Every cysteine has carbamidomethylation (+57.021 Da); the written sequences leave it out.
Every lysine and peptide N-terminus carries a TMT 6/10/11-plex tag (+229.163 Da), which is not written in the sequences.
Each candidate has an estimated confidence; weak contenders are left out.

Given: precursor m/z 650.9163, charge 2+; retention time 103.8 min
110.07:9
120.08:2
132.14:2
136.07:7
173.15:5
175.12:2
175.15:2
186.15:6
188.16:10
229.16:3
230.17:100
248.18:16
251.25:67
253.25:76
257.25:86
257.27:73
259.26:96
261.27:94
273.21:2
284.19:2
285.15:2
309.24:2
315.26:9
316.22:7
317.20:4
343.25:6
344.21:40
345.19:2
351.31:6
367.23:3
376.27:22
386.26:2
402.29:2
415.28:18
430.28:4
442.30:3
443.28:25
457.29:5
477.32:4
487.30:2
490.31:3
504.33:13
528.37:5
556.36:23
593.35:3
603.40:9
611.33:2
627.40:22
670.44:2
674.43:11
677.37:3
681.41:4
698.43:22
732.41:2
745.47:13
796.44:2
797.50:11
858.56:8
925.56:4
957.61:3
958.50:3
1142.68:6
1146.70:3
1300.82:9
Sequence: NVLAAVQK
P(correct): 99%
Modified residues: only the fixed ones
Molecular formula: C53[13C]8H107N13[15N]2O15
Error: -7.7 ppm
Share of listed intensity explained: 37%
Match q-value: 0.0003
Organism: Mytilus galloprovincialis
Precursor neutral mass: 1299.818 Da
Order not fixed by the main ion series: none
Fragment ions: cleaved tag at 230.17, internal VLA at 284.19, a1 at 316.22, b1 at 344.21, y1 at 376.27, a2 at 415.28, b2 at 443.28, y2-17 at 487.30, y2 at 504.33, a3 at 528.37, b3 at 556.36, y3 at 603.40, b4 at 627.40, a5 at 670.44, y4 at 674.43, b5-17 at 681.41, b5 at 698.43, y5 at 745.47, b6 at 797.50, y6 at 858.56, b7 at 925.56, y7 at 957.61, precursor at 1300.82

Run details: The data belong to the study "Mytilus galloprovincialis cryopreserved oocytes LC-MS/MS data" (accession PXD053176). The biological material was derived from Mytilus galloprovincialis. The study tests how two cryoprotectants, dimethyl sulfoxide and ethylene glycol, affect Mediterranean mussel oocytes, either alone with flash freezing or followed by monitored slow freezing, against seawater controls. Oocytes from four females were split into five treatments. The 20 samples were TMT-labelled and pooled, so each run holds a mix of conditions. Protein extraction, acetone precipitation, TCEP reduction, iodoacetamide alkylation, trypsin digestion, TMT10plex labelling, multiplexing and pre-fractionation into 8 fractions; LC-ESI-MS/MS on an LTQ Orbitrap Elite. The sample: material: oocytes; multiplexed conditions: seawater control, DMSO 1.5 M, ethylene glycol 1.5 M, each cryoprotectant with flash freezing or monitored slow freezing; fraction: 7. Digestion enzyme: trypsin. Instrument | LTQ Orbitrap Elite.